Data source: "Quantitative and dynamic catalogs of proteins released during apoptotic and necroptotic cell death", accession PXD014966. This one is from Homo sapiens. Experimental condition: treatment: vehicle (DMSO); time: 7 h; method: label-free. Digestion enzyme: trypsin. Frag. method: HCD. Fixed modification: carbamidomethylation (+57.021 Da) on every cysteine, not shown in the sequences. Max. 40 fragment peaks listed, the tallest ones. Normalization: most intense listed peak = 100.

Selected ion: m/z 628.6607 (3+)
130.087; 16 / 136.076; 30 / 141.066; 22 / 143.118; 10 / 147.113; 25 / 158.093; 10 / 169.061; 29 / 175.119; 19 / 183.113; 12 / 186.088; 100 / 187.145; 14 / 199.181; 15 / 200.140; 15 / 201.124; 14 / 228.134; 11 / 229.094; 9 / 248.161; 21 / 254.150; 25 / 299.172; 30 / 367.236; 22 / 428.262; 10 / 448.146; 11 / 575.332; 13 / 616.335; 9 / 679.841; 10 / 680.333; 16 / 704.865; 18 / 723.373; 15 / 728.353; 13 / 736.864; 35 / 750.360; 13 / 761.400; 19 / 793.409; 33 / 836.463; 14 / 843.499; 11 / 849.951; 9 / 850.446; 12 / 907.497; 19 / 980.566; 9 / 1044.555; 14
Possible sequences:
1. ANLLNNEAHAITM(ox)QVTK (0.99)
Modifications: oxidation on M13
Theoretical neutral mass: 1882.9571 Da
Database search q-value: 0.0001
Protein: ATP-dependent DNA helicase Q1 (RECQL, P46063)
Position in protein: 576-592
Protein's organism: Homo sapiens
Measured neutral mass: 1882.960 Da
Order not shown by the fragments: A1-N2, N6-A8, T12-V15
Peak identities: 147.113 is y1+, 248.161 is y2+, 723.373 is y6+, 836.463 is y7+, 907.497 is y8+, 1044.555 is y9+, 679.841 is y12++, 736.864 is y13++, 793.409 is y14++, 849.951 is y15++, 186.088 is b2+, 299.172 is b3+, 130.087 is y1-NH3+, 843.499 is y8-CH4SO+, 704.865 is y13-CH4SO++, 728.353 is y13-NH3++, 169.061 is b2-NH3+, 158.093 is a2+, 183.113 is internal VT-H2O, 200.140 is internal NL-CO, 201.124 is internal VT, 228.134 is internal NL, 229.094 is internal NN, 850.446 is y15++ M+1